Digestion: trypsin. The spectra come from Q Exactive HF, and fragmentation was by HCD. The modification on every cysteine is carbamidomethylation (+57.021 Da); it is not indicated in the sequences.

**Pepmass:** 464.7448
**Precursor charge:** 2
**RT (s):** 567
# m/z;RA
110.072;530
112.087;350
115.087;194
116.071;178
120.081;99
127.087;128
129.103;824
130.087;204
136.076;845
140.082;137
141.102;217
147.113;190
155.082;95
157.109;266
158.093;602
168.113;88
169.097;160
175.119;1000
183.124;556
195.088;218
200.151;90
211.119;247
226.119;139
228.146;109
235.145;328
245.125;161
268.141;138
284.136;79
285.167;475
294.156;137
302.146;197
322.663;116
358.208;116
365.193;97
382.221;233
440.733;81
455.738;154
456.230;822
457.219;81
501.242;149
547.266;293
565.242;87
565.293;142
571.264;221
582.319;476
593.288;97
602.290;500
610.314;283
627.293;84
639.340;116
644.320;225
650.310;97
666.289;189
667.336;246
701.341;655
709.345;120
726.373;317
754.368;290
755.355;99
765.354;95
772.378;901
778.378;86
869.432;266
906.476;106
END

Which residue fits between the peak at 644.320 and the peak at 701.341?
The peaks are 57.021 apart, matching glycine (G) with residue mass 57.021.

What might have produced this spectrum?
RAGPPMGSR [99%]

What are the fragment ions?
imm. R-NH3 112.087
int. GP-CO 127.087
int. GP 155.082
y1-H2O 157.109
y1-NH3 158.093
y1 175.119
a2 200.151
b2-NH3 211.119
int. AGP 226.119
b2 228.146
y2-NH3 245.125
b3-NH3 268.141
b3 285.167
y3-NH3 302.146
y6++ 322.663
b4-NH3 365.193
b4 382.221
p-H2O++ 455.738
p-NH3++ 456.230
y5 547.266
a6 582.319
b6-NH3 593.288
b6 610.314
y6-NH3 627.293
a7 639.340
y6 644.320
b7-NH3 650.310
b7 667.336
y7 701.341
a8 726.373
b8 754.368
y8-NH3 755.355
y8 772.378

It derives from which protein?
Eukaryotic translation initiation factor 4H (Eif4h, Q9WUK2), residues 175 to 183; the same sequence is also encoded elsewhere (other genes: 1).

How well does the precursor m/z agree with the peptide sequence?
m/z (calc) = 464.7427; error = +4.5 ppm.